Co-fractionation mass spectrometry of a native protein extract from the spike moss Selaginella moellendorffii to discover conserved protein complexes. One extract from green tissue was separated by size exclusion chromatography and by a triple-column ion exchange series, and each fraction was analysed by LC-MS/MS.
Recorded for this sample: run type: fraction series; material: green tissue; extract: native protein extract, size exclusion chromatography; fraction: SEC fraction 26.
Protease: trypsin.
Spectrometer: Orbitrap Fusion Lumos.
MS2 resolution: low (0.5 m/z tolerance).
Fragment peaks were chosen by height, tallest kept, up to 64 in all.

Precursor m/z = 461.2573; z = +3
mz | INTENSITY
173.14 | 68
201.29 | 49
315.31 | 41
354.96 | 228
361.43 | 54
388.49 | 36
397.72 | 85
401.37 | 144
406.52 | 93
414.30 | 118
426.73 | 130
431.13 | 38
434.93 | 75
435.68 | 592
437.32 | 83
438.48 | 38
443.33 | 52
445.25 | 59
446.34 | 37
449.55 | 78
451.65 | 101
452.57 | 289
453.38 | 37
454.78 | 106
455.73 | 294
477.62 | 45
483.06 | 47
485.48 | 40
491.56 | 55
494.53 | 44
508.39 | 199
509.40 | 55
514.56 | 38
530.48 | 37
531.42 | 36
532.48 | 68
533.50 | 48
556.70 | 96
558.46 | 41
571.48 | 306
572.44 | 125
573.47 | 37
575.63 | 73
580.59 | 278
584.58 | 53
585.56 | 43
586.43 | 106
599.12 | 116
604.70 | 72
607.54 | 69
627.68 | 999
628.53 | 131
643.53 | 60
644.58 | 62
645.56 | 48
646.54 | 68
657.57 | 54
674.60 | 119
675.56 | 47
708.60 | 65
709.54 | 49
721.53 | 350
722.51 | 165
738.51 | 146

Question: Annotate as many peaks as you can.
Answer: 401.37 is y3; 514.56 is y4; 571.48 is y5; 708.60 is y6; 354.96 is y6(2+); 599.12 is y10(2+); 627.68 is y11(2+); 674.60 is b6; 406.52 is b7(2+); 315.31 is b3-18; 455.73 is precursor-18(3+); 572.44 is y5+i; 675.56 is b6+i

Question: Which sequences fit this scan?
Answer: KGFELVHGLPER
Reliability: 99%
Could also be: none